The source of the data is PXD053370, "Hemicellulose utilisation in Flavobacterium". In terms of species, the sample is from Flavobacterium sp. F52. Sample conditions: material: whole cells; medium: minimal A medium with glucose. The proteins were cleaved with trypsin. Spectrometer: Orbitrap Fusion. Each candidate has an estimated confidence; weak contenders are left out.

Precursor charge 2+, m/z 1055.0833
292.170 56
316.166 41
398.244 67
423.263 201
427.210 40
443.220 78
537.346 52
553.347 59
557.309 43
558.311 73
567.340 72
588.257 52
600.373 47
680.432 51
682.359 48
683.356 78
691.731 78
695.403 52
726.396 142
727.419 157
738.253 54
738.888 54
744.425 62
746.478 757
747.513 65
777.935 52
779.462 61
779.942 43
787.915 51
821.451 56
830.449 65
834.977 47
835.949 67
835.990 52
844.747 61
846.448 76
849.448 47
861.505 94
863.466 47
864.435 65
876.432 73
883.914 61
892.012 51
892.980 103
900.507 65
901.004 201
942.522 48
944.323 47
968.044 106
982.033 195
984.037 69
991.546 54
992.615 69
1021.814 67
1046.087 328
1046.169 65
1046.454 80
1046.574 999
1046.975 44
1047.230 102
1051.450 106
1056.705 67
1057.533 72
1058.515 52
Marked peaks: y3 at 423.263 | b4 at 443.220 | int PLLIY at 600.373 | b12^2+ at 682.359 | y6 at 746.478 | b8-NH3 at 846.448 | y7 at 861.505 | b8 at 863.466 | b16^2+ at 900.507 | b17^2+ at 982.033 | precursor-H2O^2+ at 1046.087 | precursor-NH3^2+ at 1046.574
Ranking:
1. QSVQLAVHEQKDPLLIYK (90%)
Mods: none | Molecular formula: C96H157N25O28 | Theoretical neutral mass: 2108.1630 Da | Precursor neutral mass: 2108.152 Da